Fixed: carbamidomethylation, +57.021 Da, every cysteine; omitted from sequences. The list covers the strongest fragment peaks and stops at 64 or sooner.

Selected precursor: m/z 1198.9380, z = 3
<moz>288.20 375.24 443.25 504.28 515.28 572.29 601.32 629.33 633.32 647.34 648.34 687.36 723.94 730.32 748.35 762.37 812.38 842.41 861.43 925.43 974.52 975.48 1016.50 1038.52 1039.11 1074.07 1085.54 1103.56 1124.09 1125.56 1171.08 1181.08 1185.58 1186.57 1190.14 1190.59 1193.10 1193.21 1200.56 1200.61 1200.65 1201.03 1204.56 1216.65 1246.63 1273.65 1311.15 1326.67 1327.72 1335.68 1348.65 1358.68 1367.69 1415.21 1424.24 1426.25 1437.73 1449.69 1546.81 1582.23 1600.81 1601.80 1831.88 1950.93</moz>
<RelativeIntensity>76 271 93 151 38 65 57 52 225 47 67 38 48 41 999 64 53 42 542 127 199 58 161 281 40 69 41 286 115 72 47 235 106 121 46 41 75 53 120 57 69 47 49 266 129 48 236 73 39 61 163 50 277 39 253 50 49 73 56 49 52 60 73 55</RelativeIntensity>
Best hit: DFIGTLDYIFYTADTLTVESLLELLDEESLR [secure]
Mods: none | Elemental formula: C164H252N34O56 | Calculated mass: 3593.7916 Da | Precursor mass error: +0.1 ppm | Cleavages seen: 17 of 30 | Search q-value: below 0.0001 | From protein: Carbon catabolite repressor protein 4 homolog 1 (CCR4-1, Q8W0Z9) | Residues: 539-569 | Taxon: Arabidopsis thaliana | Neutral mass: 3593.792 Da | Order taken from the database: D1-L6, A13-T17, V18-L21, L30-R31
Peak assignments: y2 288.20 | y3 375.24 | int LTVE 443.25 | y4 504.28 | b6-H2O 629.33 | y5 633.32 | b6 647.34 | y6 748.35 | b7 762.37 | y7 861.43 | b8 925.43 | y8 974.52 | b9 1038.52 | y9-H2O 1085.54 | y9 1103.56 | y20²⁺ 1124.09 | b10 1185.58 | y10 1216.65 | y23²⁺ 1335.68 | b11 1348.65 | b12 1449.69 | y28-NH3²⁺ 1601.80 | b16-H2O 1831.88 | b17 1950.93

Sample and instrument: The specimen is from Arabidopsis thaliana. Sample conditions: extract: IgG bead affinity purification, in-gel tryptic digest. Enzymatic digestion was performed using trypsin. Which instrument? maXis.